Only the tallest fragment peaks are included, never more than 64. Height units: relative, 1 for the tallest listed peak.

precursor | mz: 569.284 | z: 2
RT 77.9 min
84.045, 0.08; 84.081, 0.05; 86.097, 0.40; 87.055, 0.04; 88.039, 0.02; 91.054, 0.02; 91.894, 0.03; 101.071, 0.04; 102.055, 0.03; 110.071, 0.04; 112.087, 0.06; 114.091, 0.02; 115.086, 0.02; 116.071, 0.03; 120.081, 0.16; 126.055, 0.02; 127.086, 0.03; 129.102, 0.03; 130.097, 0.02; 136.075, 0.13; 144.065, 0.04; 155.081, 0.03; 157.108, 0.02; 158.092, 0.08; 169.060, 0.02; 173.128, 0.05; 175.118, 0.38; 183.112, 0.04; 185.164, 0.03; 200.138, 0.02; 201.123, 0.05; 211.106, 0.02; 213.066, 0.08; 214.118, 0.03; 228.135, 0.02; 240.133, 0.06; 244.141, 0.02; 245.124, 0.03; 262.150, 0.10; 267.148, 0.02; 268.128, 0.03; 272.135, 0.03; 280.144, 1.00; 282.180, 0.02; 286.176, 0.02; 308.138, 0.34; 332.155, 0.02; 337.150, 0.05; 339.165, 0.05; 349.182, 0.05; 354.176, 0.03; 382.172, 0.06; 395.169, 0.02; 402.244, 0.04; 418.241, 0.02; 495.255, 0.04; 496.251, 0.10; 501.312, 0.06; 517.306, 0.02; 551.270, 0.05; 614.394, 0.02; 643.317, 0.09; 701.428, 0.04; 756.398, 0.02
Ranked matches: {"[Gln->pyro-Glu]-QGVNLFFSSR": "good"}
Chemical formula: C52H76N14O15
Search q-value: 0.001
Protein match: Complement C4-A (C4A, A0ABM5BYE7)
Location: 128-137
Protein's organism: Vicugna pacos
Matched peaks:
* 175.118 = y1+
* 262.150 = y2+
* 349.182 = y3+
* 496.251 = y4+
* 643.317 = y5+
* 756.398 = y6+
* 169.060 = b2+
* 268.128 = b3+
* 382.172 = b4+
* 495.255 = b5+
* 157.108 = y1-H2O+
* 158.092 = y1-NH3+
* 244.141 = y2-H2O+
* 245.124 = y2-NH3+
* 332.155 = y3-NH3+
* 84.045 = a1+
* 240.133 = a3+
* 354.176 = a4+
* 86.097 = imm. L/I
* 87.055 = imm. N
* 101.071 = imm. Q
* 112.087 = imm. R-NH3
* 120.081 = imm. F

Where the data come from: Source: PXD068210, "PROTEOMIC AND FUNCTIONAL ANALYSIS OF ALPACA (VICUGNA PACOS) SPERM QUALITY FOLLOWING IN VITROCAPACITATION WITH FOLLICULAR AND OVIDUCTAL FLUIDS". Species of origin: Vicugna pacos. Sample details: material: follicular fluid; time: preovulatory (7-9 mm follicles). The proteins were cleaved with trypsin. Fragmentation by HCD; spectra measured on Q Exactive.